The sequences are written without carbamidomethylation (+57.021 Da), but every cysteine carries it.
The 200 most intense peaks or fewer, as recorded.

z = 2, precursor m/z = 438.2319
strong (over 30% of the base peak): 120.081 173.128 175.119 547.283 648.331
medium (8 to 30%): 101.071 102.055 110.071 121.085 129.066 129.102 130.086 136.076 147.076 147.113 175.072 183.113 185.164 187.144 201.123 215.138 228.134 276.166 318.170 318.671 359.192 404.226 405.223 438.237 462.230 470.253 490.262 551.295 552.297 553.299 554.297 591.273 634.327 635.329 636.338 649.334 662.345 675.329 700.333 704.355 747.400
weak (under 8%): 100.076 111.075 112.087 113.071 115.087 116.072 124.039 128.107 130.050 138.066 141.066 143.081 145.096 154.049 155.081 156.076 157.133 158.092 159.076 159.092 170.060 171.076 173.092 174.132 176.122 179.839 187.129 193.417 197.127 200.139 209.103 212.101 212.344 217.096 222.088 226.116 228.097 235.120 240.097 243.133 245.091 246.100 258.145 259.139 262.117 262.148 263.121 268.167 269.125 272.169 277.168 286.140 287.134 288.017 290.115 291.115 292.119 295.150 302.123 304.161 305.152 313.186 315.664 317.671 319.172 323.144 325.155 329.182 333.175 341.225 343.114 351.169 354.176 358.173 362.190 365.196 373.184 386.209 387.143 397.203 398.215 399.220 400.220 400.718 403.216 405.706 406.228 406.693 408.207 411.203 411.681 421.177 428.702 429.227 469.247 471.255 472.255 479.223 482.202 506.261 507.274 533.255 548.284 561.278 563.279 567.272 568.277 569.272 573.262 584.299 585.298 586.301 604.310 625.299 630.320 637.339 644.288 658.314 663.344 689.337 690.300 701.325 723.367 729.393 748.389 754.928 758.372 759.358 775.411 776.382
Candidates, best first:
1. GAVTGSVER	very strong
Formula: C35H62N12O14 | Calculated mass: 874.4508 Da | Mass error: -1.8 ppm | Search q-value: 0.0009 | Source protein: Perilipin-2 (Plin2, P43883) | Neutral mass: 874.449 Da
Ion assignments: 175.12 [y1] | 304.16 [y2] | 490.26 [y4] | 547.28 [y5] | 648.33 [y6] | 747.40 [y7] | 129.07 [b2] | 228.13 [b3] | 329.18 [b4] | 158.09 [y1-NH3] | 287.13 [y2-NH3] | 472.26 [y4-H2O] | 630.32 [y6-H2O] | 315.66 [y6-H2O^2] | 729.39 [y7-H2O] | 365.20 [y7-H2O^2] | 101.07 [a2] | 200.14 [a3] | 429.23 [prec-H2O^2] | 258.15 [internal-VTG] | 102.06 [immonium E] | 112.09 [immonium R-NH3] | 176.12 [y1 isotope] | 548.28 [y5 isotope] | 649.33 [y6 isotope]

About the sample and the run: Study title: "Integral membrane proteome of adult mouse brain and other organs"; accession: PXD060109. Taxonomy: Mus musculus. Conditions of this sample: genotype: wild type; material: heart; extract: integral membrane fraction (carbonate-extracted); time: adult. Proteins were cut into peptides with trypsin.